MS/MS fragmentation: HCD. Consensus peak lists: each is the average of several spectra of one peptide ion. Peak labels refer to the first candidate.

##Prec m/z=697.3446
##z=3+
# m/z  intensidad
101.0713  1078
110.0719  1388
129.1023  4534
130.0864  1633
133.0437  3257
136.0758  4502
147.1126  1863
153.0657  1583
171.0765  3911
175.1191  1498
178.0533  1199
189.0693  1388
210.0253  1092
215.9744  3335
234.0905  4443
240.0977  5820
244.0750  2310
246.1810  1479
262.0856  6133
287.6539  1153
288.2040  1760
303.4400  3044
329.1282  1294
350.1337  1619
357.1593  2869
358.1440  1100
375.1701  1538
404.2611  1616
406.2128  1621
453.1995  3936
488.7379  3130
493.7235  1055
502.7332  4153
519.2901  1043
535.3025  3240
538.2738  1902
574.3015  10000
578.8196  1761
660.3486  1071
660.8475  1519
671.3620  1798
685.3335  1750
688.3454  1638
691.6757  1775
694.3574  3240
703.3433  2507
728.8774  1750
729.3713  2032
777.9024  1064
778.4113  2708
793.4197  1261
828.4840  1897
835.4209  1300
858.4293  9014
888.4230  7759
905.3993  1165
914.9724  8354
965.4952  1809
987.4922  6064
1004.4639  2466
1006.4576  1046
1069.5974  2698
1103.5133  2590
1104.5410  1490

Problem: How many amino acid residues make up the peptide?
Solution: Number of residues: 18.

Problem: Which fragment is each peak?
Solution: 147.1126 (y1), 246.1810 (y2), 406.2128 (y3), 574.3015 (y5), 287.6539 (y5++), 703.3433 (y6), 888.4230 (y8), 987.4922 (y9), 671.3620 (y12++), 728.8774 (y13++), 778.4113 (y14++), 858.4293 (y15++), 914.9724 (y16++), 965.4952 (y17++), 262.0856 (b2), 375.1701 (b3), 905.3993 (b7), 453.1995 (b7++), 1004.4639 (b8), 502.7332 (b8++), 129.1023 (y1-H2O), 130.0864 (y1-NH3), 685.3335 (y6-H2O), 244.0750 (b2-H2O), 357.1593 (b3-H2O), 133.0437 (a1), 234.0905 (a2), 691.6757 (precursor-NH3+++), 329.1282 (internal-PAC(+57.02)), 101.0713 (immonium Q), 729.3713 (y13++ M+1)

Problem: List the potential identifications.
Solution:
1) C(+57.02)TLC(+57.02)VDRVVVGQEPAC(+57.02)VK [99%]

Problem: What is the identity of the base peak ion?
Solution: Identity of m/z 574.3015: y5 - the last 5 residues (PACVK), charge 1+.